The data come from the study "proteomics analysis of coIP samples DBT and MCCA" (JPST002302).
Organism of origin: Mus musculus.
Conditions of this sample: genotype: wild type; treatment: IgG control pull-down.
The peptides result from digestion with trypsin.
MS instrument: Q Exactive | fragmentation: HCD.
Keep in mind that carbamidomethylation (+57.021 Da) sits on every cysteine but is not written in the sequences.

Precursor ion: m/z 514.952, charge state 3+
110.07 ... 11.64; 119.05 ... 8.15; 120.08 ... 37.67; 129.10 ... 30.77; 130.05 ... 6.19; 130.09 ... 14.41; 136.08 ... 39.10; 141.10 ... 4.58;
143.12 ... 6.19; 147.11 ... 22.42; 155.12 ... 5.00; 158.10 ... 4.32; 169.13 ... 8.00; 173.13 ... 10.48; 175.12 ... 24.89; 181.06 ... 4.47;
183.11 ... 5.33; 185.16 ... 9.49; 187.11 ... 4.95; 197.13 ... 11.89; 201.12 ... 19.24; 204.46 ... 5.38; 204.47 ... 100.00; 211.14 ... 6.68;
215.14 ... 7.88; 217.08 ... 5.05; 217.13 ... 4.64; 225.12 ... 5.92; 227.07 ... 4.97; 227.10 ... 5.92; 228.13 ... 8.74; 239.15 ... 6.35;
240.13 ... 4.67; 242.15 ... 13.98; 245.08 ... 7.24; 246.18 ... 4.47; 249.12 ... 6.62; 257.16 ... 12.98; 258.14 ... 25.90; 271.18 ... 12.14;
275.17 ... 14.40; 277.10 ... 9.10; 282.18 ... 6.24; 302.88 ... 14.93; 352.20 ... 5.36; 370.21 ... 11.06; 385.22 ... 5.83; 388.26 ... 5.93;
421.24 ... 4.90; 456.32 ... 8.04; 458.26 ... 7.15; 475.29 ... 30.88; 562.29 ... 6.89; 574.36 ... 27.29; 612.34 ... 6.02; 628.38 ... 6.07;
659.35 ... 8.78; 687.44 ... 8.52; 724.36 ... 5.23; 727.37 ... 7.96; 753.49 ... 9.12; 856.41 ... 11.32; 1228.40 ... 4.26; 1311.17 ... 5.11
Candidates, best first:
1. [Delta:H(2)C(2)]-SKQLEDELVSLQK 85%
2. something else 15%
Modifications: an acetaldehyde adduct on the N-terminus
Theoretical neutral mass: 1541.8301 Da
Share of listed intensity explained: 34%
Backbone bonds with an ion: 10 of 12
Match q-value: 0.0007
Protein match: Tropomyosin alpha-1 chain (Tpm1, P58771)
Residues: 36-48
Protein's organism: Mus musculus
Measured neutral mass: 1541.834 Da
Fragment matches: y4 = 475.29 | y1-H2O = 129.10 | y5 = 574.36 | y2-NH3 = 258.14 | y1 = 147.11 | y1-NH3 = 130.09 | y2 = 275.17 | b2 = 242.15 | y2-H2O = 257.16 | b7 = 856.41 | b3 = 370.21 | y6 = 687.44 | b6 = 727.37 | y4-NH3 = 458.26 | b5 = 612.34 | y3 = 388.26 | b2-NH3 = 225.12 | b3-H2O = 352.20